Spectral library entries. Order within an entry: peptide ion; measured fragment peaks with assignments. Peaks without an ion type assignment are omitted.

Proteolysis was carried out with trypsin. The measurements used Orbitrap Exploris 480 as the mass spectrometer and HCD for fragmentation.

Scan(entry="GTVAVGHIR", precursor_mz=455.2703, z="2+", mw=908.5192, masses=[131.0821,141.0670,143.1188,158.0934,159.0770,171.1137,173.1298,175.1198,201.1246,240.1354,241.6467,258.1458,271.1797,288.2035,291.1812,301.1900,311.1705,326.6999,329.1838,376.2346,425.2643,446.2624,465.2596,482.2857,564.3240,581.3545,635.3639,652.3915,751.4617], heights=[9,3,9,2,12,9,4,15,2,37,3,13,2,5,9,4,4,16,15,11,9,4,4,73,4,67,4,100,25], annotation=["a2","b2-18","int VA-28","y1-17","b2","int VA","int TV-28","y1","int TV","b3-18","y4^2","b3","y2-17","y2","y5^2","a4","b4-18","y6^2","b4","y7^2","y3","precursor-18^2","y4-17","y4","y5-17","y5","y6-17","y6","y7"])
P(correct): 0.99

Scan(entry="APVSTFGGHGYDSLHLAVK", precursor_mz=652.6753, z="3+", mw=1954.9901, masses=[110.0718,120.0819,129.1029,130.0870,141.1030,147.1138,169.0982,169.1346,197.1295,246.1831,268.1674,284.1626,317.2200,355.1999,430.3035,567.3639,620.3352,628.9946,648.8379,649.3397,677.3504,750.8914,767.4811,801.4122,801.9152,820.4017,820.9032,821.4102,835.9250,844.9291,845.4298,882.5021,885.4620,885.9612,894.4642,942.9869,943.4808,1045.5782,1102.5984,1353.6890], heights=[21,7,13,4,50,12,56,39,18,9,10,6,14,5,11,8,10,42,4,6,15,20,8,20,24,4,5,8,14,84,100,12,6,7,51,7,9,5,19,5], annotation=["immonium H","immonium F","y1-18","y1-17","a2","y1","b2","int PV-28","int PV","y2","b3","int PVS","y3","b4","y4","y5","y11^2","y18^3","y12^2","y12^2 isotope","y13^2","y14^2","y7","y15^2","y15^2 isotope","b16^2","b16^2 isotope","b16^2 2nd isotope","y16-18^2","y16^2","y16^2 isotope","y8","y17-18^2","y17-18^2 isotope","y17^2","y18^2","y18^2 isotope","y9","y10","y13"])
P(correct): 0.99

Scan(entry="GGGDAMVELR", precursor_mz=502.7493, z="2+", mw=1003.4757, masses=[104.0539,115.0512,172.0729,175.1198,287.1002,288.2047,340.1295,358.1393,417.2494,516.3176,647.3588,718.3953,833.4273,890.4417], heights=[23,24,20,69,23,34,9,12,33,100,98,69,22,12], annotation=["immonium M","b2","b3","y1","b4","y2","b5-18","b5","y3","y4","y5","y6","y7","y8"])
P(correct): 0.99

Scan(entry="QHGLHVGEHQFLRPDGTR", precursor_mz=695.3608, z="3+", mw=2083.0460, masses=[110.0723,175.1196,237.1355,248.1160,249.1008,266.1287,333.1884,419.2087,556.2634,606.9871,607.3176,613.8269,678.3523,683.3536,689.3591,689.6873,706.8622,747.8668,756.3915,816.4104,824.9177,867.4242,867.9363,881.4573,901.4705,909.9830], heights=[8,4,6,8,8,2,13,3,5,4,5,8,3,4,34,100,16,4,14,4,16,3,7,7,5,20], annotation=["immonium H","y1","int HV","b2-18","b2-17","b2","y3","b4-17","b5-17","y16^3","y16^3 isotope","y10^2","y11^2","y6-18","precursor-18^3","precursor-17^3","y12^2","y13-17^2","y13^2","y14-17^2","y14^2","b15-18^2","b15-17^2","y15^2","y16-17^2","y16^2"])
P(correct): 0.99

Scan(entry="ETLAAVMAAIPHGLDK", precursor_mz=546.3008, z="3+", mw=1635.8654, masses=[102.0561,104.0539,129.1024,143.1185,157.1347,171.1144,185.1300,203.1046,213.0889,231.0981,242.1503,256.1676,274.1250,302.1557,326.1783,333.6851,373.1923,397.2102,432.2498,468.2461,520.2573,526.7813,569.3073,648.3528,666.3609,779.4543,850.4875,921.5243,1052.5608], heights=[9,18,11,29,9,12,9,7,12,10,11,11,17,7,28,10,8,26,12,9,7,11,9,6,100,13,31,24,27], annotation=["a1","immonium M","y1-18","int AV-28","int LA-28","int AV","int LA","a2","b2-18","b2","int AAV","int LAA","int MAA","int AVM","b3-18","y6^2","int AAVM","b4-18","y4","b5-18","int PHGLD","y10^2","y5","y6-18","y6","y7","y8","y9","y10"])
P(correct): 0.99

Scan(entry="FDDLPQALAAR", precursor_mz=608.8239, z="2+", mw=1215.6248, masses=[120.0814,175.1206,226.1194,235.1104,263.1045,317.1970,326.1738,344.1496,363.7177,378.1314,430.2792,501.3184,629.3789,709.3950,726.4298,839.5207,954.5325,1069.5618], heights=[33,8,3,7,13,4,9,2,13,55,4,8,7,3,100,5,11,5], annotation=["immonium F","y1","int PQ","a2","b2","y3","int DLP","int DDL","y7^2","b3","y4","y5","y6","y7-17","y7","y8","y9","y10"])
P(correct): 0.99